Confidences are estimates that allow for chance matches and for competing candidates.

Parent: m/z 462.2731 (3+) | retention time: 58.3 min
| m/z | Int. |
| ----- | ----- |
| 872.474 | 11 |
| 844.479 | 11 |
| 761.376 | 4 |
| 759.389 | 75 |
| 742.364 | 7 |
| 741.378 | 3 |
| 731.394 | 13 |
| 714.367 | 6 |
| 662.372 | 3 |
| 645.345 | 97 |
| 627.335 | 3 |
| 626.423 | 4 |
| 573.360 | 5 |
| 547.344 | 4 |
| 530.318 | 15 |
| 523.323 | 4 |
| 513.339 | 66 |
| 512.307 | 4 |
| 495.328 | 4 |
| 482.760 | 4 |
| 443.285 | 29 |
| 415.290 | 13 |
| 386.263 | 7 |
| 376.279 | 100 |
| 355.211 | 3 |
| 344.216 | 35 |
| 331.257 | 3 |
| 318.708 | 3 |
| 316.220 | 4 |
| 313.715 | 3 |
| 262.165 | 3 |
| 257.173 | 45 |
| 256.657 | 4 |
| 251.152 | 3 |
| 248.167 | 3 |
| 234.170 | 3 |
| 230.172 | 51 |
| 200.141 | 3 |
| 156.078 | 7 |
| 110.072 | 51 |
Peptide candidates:
- [+229.1629]-NVSDNLHK[+229.1629] - secure, 99%
Modifications: a TMT 6/10/11-plex tag on the N-terminus and a TMT 6/10/11-plex tag on K8 | Explained intensity: 90% | Bonds covered: 7 of 7 | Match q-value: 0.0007 | From protein: 2-isopropylmalate synthase (leuA, Q24PE3) | Order taken from the database: none
Peaks accounted for: 376.279 -> y1, 645.345 -> b4, 759.389 -> b5, 513.339 -> y2, 110.072 -> H immonium, 230.172 -> whole tag, 257.173 -> y2++, 344.216 -> b1, 443.285 -> b2, 530.318 -> b3, 415.290 -> a2, 731.394 -> a5, 872.474 -> b6, 844.479 -> a6, 742.364 -> b5-NH3, 495.328 -> y2-H2O, 626.423 -> y3, 316.220 -> a1, 512.307 -> b3-H2O, 627.335 -> b4-H2O, 741.378 -> b5-H2O, 251.152 -> int(LH), 313.715 -> y3++

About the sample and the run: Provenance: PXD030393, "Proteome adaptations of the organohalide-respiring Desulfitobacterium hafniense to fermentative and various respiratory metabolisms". Sampled organism(s): Desulfitobacterium hafniense DCB-2. Sample conditions: strain: DCB-2; material: cells; extract: OFF-Gel peptide fraction; fraction: 10. Proteolysis: trypsin. Fragment spectra were generated by HCD and measured on Orbitrap Fusion Lumos.